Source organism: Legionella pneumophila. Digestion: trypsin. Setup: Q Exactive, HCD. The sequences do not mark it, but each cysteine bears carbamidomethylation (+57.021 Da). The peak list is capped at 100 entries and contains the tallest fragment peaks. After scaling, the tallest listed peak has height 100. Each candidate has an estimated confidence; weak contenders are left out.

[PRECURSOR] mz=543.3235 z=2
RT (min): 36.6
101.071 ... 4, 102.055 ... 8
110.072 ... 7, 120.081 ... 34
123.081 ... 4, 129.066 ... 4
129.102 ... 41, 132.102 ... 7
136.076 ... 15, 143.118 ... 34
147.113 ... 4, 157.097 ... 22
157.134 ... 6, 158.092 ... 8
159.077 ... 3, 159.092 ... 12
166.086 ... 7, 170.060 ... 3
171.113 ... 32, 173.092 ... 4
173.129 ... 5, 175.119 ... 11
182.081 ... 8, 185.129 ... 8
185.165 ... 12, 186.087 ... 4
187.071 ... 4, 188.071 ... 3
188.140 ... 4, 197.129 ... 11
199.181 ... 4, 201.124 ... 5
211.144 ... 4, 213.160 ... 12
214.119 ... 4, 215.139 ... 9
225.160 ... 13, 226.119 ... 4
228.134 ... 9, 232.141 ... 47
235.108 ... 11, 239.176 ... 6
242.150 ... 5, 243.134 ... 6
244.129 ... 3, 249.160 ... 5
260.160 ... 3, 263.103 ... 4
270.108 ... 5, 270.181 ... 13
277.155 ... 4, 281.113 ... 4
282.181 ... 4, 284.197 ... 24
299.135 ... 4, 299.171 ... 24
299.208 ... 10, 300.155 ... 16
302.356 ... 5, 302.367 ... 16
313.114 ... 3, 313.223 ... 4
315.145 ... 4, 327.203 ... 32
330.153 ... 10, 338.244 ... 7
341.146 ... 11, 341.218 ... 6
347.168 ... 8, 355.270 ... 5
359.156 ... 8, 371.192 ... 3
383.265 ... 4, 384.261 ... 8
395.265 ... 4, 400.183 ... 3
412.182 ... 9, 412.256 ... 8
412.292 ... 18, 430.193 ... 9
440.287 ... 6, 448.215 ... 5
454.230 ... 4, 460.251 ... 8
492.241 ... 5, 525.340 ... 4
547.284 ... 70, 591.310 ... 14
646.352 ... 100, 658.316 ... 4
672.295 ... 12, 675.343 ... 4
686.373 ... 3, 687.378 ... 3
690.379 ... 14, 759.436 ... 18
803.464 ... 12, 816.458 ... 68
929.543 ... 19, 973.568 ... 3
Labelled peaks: 175.119 -> y1 | 232.141 -> y2 | 347.168 -> y3 | 460.251 -> y4 | 547.284 -> y5 | 646.352 -> y6 | 759.436 -> y7 | 816.458 -> y8 | 929.543 -> y9 | 157.097 -> b2 | 270.181 -> b3 | 327.203 -> b4 | 440.287 -> b5 | 158.092 -> y1-NH3 | 129.102 -> a2 | 299.208 -> a4 | 412.292 -> a5 | 143.118 -> internal-LG-CO | 171.113 -> internal-LG | 173.129 -> internal-SI-CO | 185.165 -> internal-VL-CO | 201.124 -> internal-SI | 213.160 -> internal-VL | 284.197 -> internal-LGI | 383.265 -> internal-VLGI
Peptide: GVLGIVSIDGR
Posterior probability: 90%
Next best: nothing close
Modified residues: none
Calculated monoisotopic mass: 1084.6241 Da
Explained intensity: 54%
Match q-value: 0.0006
Precursor neutral mass: 1084.632 Da